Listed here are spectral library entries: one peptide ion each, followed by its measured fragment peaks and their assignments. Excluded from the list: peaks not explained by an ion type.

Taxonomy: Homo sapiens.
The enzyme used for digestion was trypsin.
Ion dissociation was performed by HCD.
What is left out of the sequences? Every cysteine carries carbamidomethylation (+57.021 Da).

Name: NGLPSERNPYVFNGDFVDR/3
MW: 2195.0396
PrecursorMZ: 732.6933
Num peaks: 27
120.082 5 imm. F
144.078 5 a2
172.073 23 b2
175.121 15 y1
257.164 3 a3
267.147 4 b3-H2O
268.131 7 b3-NH3
285.158 32 b3
470.241 1 int(PSER)
536.287 15 y4
584.282 6 int(PSERN)
708.336 9 y6
799.896 1 y13++
805.348 1 y7-NH3
822.381 10 y7
851.408 2 b8-NH3
868.443 4 b8
907.929 2 y15++
947.455 4 y16-H2O++
947.957 12 y16-NH3++
952.429 2 y8-NH3
956.461 100 y16++
969.451 18 y8
1068.515 11 y9
1128.547 1 b10
1227.608 2 b11
1442.664 1 y12
Confidence: firm, 99%

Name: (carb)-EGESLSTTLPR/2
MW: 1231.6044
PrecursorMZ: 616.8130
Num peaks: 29
102.056 33 imm. E
145.061 27 a1
169.061 3 int(GE-H2O)
173.056 51 b1
173.129 4 int(SL-CO)
175.119 19 y1
187.072 14 int(GE)
201.124 3 int(SL)
230.077 22 b2
255.146 10 y2-NH3
256.093 11 int(GES-H2O)
272.172 40 y2
274.104 10 int(GES)
331.125 6 a3
341.109 3 b3-H2O
359.120 15 b3
385.256 13 y3
428.142 23 b4-H2O
446.152 7 b4
486.304 15 y4
541.226 12 b5-H2O
587.352 30 y5
646.268 6 b6
656.375 3 y6-H2O
674.384 100 y6
787.469 29 y7
856.491 3 y8-H2O
874.501 73 y8
1060.564 41 y10
Confidence: firm, 99%

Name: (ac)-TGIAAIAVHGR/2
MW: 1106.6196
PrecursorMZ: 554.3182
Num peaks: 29
110.071 4 imm. H
143.118 16 int(GI-CO)
157.133 5 int(IA-CO)
171.112 7 int(GI)
173.092 5 a2
175.119 9 y1
183.077 9 b2-H2O
185.128 5 int(IA)
232.139 10 y2
242.150 5 int(GIA)
286.176 30 a3
313.187 2 int(GIAA)
314.170 46 b3
326.698 5 y6++
352.172 2 y3-NH3
362.217 5 y7++
369.199 16 y3
385.208 44 b4
397.735 13 y8++
454.274 2 y9++
456.244 20 b5
468.267 23 y4
482.787 5 y10++
539.305 54 y5
569.334 7 b6
652.389 45 y6
723.430 60 y7
794.465 100 y8
964.567 7 y10
Confidence: firm, 99%